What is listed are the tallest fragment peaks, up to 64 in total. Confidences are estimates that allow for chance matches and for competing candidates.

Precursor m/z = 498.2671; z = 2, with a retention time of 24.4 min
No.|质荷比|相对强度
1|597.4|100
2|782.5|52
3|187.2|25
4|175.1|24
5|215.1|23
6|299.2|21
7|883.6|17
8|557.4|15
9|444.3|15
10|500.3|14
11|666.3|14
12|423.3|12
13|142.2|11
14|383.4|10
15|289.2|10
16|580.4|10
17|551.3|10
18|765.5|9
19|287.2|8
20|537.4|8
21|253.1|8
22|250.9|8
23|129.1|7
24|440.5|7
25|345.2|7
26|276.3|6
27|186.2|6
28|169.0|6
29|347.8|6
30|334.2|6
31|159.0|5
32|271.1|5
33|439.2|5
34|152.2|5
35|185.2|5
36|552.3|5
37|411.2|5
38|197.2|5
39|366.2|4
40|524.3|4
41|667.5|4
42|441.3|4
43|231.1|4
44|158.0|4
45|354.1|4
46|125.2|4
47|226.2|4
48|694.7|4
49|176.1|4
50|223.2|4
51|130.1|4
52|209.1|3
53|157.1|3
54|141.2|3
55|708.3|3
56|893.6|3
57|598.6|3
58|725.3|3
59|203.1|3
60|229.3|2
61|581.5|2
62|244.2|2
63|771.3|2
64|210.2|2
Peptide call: ADDHIVAVR
Estimated probability: 0.99
Molecular formula: C42H70N14O14; Monoisotopic mass: 994.5196 Da; Error: +0.1 ppm; Intensity explained: 19%; Cleavages seen: 6 of 8; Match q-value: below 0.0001; Protein: Pyridoxal 5'-phosphate synthase subunit PdxT (pdxT, A0QWH0); Protein's organism: Mycolicibacterium smegmatis; Stretches of unproven order: A1-D2, A7-V8
Identified fragments: 175.1: y1 +R, 345.2: y3 +AV, 444.3: y4 +V, 557.4: y5 +I, 347.8: y6^2+ +H, 187.2: b2 +AD, 439.2: b4 +DH, 157.1: y1-18, 169.0: b2-18, 159.0: a2, 524.3: a5

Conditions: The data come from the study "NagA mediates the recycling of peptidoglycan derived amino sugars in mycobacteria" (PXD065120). Organism(s): Mycolicibacterium smegmatis. Conditions of this sample: material: whole cells; medium: Middlebrook 7H9; time: mid-exponential phase (OD600 0.8); genotype: wild type. Protein digestion was performed with trypsin. The instrument in this experiment was Orbitrap Fusion. The fragment scans are low resolution (about ±0.5 m/z).